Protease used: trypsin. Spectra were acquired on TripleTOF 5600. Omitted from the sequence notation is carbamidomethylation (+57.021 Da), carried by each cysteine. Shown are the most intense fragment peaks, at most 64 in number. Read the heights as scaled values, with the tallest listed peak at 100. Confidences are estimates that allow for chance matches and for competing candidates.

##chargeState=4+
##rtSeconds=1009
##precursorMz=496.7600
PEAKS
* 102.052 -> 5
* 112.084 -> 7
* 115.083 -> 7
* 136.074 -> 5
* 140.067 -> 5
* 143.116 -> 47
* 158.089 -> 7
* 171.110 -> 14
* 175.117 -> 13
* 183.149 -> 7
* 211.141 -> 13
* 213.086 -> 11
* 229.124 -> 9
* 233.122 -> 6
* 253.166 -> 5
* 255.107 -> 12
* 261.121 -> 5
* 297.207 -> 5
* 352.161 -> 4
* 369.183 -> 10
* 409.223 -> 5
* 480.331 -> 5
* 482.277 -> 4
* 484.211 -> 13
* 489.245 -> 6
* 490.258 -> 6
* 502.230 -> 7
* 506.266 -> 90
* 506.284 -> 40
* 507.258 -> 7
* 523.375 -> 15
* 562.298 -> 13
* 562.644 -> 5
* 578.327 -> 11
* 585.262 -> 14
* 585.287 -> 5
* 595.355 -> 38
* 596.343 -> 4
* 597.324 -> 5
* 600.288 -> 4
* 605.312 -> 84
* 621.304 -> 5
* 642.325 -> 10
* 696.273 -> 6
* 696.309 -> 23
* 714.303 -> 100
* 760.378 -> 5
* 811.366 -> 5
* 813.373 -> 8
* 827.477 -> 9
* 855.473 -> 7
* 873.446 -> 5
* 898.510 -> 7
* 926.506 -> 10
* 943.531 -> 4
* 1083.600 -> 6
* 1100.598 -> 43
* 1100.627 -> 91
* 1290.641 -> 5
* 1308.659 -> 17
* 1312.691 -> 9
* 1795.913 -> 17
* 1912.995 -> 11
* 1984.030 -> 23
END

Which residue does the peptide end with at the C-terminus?
Arginine (R).

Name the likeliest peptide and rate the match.
1. AVETDRPDPLIRDPYAR (99%)

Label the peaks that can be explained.
y1+ 175.12, y3+ 409.22, y4+ 506.27, y5+ 621.30, y9+ 1100.63, y11+ 1312.69, y14+++ 562.30, y15+++ 605.31, y16+ 1913.00, b2+ 171.11, y4-NH3+ 489.25, y6-NH3+ 760.38, y7-NH3+ 873.45, y9-NH3+ 1083.60, y15-H2O+ 1795.91, a2+ 143.12, precursor+ 1984.03, internal PD 213.09, internal PY 261.12, internal PLIR 480.33, internal ETDR 502.23, internal PLIRD 595.36, imm Y 136.07

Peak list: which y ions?
y1, y3, y4, y5, y9, y11, y14, y15 and y16.